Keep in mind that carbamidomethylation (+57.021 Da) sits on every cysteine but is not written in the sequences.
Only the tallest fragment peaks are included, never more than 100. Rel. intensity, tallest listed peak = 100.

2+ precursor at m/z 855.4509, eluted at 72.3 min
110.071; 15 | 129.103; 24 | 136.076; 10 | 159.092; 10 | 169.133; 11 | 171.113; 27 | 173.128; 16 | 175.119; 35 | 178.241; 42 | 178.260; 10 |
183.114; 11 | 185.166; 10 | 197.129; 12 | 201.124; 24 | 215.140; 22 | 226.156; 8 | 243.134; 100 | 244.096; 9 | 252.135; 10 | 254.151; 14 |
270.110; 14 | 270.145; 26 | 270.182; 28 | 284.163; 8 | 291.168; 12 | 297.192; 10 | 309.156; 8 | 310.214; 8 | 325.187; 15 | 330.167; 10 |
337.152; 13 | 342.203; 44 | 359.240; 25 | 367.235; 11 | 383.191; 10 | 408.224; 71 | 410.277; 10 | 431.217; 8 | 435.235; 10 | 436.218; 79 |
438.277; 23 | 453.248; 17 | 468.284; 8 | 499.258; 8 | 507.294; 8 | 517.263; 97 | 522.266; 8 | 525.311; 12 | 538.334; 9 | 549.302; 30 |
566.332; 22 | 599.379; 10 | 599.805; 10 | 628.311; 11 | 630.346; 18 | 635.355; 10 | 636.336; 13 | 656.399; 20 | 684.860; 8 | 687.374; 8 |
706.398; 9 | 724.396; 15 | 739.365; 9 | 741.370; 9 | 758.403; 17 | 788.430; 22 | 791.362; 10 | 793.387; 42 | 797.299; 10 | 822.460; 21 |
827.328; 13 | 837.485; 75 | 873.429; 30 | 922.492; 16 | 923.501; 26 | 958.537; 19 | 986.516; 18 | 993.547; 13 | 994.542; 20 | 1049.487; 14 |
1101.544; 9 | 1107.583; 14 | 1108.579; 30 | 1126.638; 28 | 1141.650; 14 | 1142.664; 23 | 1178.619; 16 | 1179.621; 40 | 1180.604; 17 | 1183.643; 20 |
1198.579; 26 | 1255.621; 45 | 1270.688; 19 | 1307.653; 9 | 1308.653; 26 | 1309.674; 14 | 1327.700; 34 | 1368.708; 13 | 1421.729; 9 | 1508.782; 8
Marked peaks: 291.17 is y3 +GSK; 517.26 is y5 +PE; 630.35 is y6 +I; 758.40 is y7 +Q; 873.43 is y8 +D; 986.52 is y9 +I; 1101.54 is y10 +D; 1198.58 is y11 +P; 599.81 is y11 2+; 1255.62 is y12 +G; 628.31 is y12 2+; 1368.71 is y13 +I; 684.86 is y13 2+; 243.13 is b2 +IE; 342.20 is b3 +V; 724.40 is b7; 837.49 is b8 +I; 129.10 is y1-H2O; 499.26 is y5-H2O; 741.37 is y7-NH3; 1180.60 is y11-H2O; 215.14 is a2; 270.11 is internal GPD; 270.18 is internal VIG; 367.24 is internal VIGP; 383.19 is internal IGPD
Putative peptide: IEVIGPDIDQIPEGSK (confident, 99%)
Modifications: none | Molecular formula: C75H124N18O27 | Calculated mass: 1708.8883 Da | Intensity explained: 34% | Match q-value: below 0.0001 | Protein match: Carbon monoxide dehydrogenase/acetyl-CoA synthase subunit alpha (P27988) | Protein positions: 366-381 | Protein's organism: Moorella thermoacetica | Order not fixed by the main ion series: I1-E2, P12-E13, G14-K16

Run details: Derived from Moorella thermoacetica ATCC 39073. Experimental condition: strain: ATCC 39073. The enzyme used for digestion was trypsin. Instrument = Orbitrap Fusion Lumos; fragmentation = HCD.